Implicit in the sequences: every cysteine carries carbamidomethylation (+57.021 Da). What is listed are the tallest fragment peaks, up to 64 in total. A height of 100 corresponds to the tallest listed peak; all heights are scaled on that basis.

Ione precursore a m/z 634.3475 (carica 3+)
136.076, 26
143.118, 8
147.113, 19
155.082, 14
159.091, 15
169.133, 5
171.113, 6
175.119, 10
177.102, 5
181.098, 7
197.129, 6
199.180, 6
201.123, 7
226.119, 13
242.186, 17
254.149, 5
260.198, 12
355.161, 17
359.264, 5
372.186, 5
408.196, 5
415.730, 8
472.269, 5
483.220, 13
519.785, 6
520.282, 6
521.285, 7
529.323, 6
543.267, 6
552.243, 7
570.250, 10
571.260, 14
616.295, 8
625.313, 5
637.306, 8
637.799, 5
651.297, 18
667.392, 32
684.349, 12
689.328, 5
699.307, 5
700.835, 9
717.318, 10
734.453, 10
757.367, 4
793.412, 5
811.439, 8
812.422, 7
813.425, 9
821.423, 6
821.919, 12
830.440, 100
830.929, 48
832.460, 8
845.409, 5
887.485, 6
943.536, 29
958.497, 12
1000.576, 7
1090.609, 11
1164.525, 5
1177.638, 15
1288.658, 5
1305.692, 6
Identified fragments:
m/z 147.113: y1 +K
m/z 260.198: y2 +L
m/z 359.264: y3 +V
m/z 667.392: y6 +GNH
m/z 830.440: y7 +Y
m/z 415.730: y7²⁺
m/z 943.536: y8 +L
m/z 472.269: y8²⁺
m/z 1090.609: y9 +F
m/z 1177.638: y10 +S
m/z 1305.692: y11 +Q
m/z 242.186: b2 +IK
m/z 811.439: b8
m/z 958.497: b9 +F
m/z 821.423: b15²⁺
m/z 813.425: y7-NH3
m/z 1288.658: y11-NH3
m/z 821.919: y15-NH3²⁺
m/z 793.412: b8-H2O
m/z 812.422: b15-H2O²⁺
m/z 155.082: int. PG
m/z 226.119: int. PGA
m/z 355.161: int. PGAE
m/z 408.196: int. GNHV
m/z 483.220: int. PGAEQ
m/z 570.250: int. PGAEQS
m/z 136.076: immonium Y
Best candidate: IKPGAEQSFLYGNHVLK
P(correct): 99%
Modified residues: none | Formula: C88H137N23O24 | Precursor mass error: -0.0 ppm | Explained intensity: 57% | Backbone bonds with an ion: 10 of 16 | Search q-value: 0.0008 | From protein: 60S ribosome subunit biogenesis protein NIP7 homolog (NIP7, Q9Y221) | Protein positions: 99-115 | Taxon: Homo sapiens | Neutral mass: 1900.021 Da | Termini: one end was not made by the enzyme

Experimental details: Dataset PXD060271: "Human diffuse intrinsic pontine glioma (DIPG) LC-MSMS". Origin (species): Homo sapiens. Protease: trypsin. Recorded with HCD fragmentation (instrument: Q Exactive HF).